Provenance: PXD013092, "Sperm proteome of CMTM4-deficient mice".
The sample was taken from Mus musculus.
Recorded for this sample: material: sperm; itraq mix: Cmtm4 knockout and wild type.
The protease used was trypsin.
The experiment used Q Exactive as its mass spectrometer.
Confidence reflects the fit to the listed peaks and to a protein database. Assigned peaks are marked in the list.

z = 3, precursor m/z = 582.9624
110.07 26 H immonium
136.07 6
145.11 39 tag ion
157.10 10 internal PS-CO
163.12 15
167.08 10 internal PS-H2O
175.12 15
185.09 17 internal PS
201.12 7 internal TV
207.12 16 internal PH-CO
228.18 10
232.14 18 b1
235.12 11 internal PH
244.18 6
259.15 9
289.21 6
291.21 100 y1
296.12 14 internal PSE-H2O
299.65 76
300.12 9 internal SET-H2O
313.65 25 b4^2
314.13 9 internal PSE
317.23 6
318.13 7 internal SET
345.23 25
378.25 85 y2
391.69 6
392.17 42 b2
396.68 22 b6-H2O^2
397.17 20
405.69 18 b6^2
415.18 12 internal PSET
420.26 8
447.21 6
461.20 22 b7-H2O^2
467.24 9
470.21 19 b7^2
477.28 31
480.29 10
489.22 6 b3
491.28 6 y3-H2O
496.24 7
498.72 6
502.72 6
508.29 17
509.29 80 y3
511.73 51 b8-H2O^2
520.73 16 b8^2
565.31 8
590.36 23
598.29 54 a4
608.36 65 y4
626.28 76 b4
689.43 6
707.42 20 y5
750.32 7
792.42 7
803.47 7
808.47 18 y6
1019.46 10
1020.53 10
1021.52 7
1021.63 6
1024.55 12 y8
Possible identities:
* (itraq4)-SC(cam)PHPSETVVMSK(itraq4): secure, 99%
Mods: an iTRAQ 4-plex tag on the N-terminus, carbamidomethylation on C2 and an iTRAQ 4-plex tag on K13
Formula: C68[13C]6H123N19[15N]2O23S2
Theoretical neutral mass: 1745.8684 Da
Explained intensity: 71%
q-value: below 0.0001
Species: Mus musculus
Order not fixed by the main ion series: none